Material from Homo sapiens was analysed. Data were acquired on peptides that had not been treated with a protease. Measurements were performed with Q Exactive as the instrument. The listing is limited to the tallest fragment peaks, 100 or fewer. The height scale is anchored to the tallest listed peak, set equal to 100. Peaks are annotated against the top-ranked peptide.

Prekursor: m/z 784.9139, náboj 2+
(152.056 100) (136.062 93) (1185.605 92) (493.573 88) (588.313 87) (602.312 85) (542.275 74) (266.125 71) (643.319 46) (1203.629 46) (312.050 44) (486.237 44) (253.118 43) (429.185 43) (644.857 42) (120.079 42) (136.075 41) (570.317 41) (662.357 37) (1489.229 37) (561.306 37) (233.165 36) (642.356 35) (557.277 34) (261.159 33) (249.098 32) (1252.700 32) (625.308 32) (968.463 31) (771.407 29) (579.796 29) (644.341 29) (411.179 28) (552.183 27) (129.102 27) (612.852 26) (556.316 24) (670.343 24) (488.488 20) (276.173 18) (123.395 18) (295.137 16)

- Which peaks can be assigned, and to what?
  y2 253.118; b2 266.125; b3 429.185; b4 542.275; b5 643.319; b6 771.407; b10 1203.629; b10++ 602.312; b2-NH3 249.098; b3-H2O 411.179; b5-H2O 625.308; b10-H2O 1185.605; b11-CH4SO 1252.700; immonium F 120.079; immonium Y 136.075

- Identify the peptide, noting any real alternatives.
  HQYITKM[Oxidation]TAIIFS
Confidence: 99%
Runners-up: none in contention

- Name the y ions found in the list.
  y2.

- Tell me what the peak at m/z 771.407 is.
  The m/z 771.407 peak is b6, meaning the first 6 residues (HQYITK), charge 1+.

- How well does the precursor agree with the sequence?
  The theoretical value, m/z 784.9107, yields a relative error of +4.1 ppm.